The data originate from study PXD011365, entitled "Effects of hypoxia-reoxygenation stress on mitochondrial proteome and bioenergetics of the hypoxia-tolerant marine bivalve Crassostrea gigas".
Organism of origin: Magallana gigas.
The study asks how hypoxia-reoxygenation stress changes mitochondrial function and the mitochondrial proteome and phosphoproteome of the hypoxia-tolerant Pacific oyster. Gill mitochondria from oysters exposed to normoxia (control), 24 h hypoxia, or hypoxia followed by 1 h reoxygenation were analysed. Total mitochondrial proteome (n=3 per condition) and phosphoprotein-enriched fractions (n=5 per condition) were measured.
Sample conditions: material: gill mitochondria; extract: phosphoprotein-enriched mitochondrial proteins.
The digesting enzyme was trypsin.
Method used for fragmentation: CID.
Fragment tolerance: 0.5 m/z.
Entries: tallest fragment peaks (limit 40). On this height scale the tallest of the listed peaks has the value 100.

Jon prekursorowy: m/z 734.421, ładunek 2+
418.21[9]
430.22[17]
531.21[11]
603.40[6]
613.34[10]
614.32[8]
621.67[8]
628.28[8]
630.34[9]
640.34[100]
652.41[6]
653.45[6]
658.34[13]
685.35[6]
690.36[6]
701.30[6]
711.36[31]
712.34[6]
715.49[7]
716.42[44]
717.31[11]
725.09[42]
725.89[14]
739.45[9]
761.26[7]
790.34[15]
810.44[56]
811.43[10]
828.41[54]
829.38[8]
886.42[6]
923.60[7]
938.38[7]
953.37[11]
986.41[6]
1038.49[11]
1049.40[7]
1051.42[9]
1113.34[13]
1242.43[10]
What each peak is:
430.22 y4
640.34 y6 +PI
739.45 y7 +V
810.44 y8 +A
923.60 y9 +L
628.28 y12^2 +C[+57.0215]AT
685.35 y13^2 +L
658.34 b6
828.41 b8 +AV
1038.49 b10 +PI
711.36 b7-H2O
630.34 a6
701.30 a7
725.09 precursor-H2O^2
712.34 b7-H2O+i
811.43 y8+i
829.38 b8+i
What it could be:
* VLC[+57.0215]ATLAVPIPASR	0.99
Modified residues: carbamidomethylation on C3
Elemental formula: C65H114N18O18S
Theoretical neutral mass: 1466.8279 Da
Bonds covered: 7 of 13
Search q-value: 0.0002
Observed mass: 1466.827 Da